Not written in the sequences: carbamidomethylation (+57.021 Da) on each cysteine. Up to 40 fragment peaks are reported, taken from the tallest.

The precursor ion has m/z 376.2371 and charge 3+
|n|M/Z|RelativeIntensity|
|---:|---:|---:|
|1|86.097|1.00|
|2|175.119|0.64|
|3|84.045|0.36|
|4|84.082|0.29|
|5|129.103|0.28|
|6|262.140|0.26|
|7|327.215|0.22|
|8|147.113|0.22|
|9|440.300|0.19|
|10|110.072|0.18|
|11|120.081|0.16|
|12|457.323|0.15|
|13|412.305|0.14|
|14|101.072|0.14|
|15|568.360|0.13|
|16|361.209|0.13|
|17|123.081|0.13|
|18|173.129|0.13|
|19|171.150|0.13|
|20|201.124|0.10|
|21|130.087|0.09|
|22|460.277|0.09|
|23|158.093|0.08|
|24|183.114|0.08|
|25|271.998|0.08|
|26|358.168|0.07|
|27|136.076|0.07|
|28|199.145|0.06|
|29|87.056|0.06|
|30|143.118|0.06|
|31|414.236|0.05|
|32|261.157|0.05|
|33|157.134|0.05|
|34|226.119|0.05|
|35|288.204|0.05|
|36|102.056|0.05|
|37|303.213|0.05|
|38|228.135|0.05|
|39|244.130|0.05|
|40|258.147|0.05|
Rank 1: RLGLQVVVDK
Match probability: 0.99
Modified residues: none | Chemical formula: C50H91N15O14 | Calculated mass: 1125.6870 Da | Matched intensity: 58% | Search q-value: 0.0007 | Protein's organism: Nitrospira moscoviensis
Ion assignments:
147.113 → y1
262.140 → y2
361.209 → y3
460.277 → y4
327.215 → b3
440.300 → b4
568.360 → b5
129.103 → y1-H2O
130.087 → y1-NH3
244.130 → y2-H2O
412.305 → a4
84.045 → Q-NH3 immonium
84.082 → K-NH3 immonium
86.097 → L/I immonium
101.072 → Q immonium

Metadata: The analysed material came from Nitrospira moscoviensis. The sample: strain: M-1; genome: NZ_CP011801.1; material: cells; medium: NOB mineral salts medium with nitrite; setting: membrane bioreactor, steady state; extract: membrane protein fraction (DDM solubilised). The proteins were cleaved with trypsin. Mass spectrometer used: Q Exactive.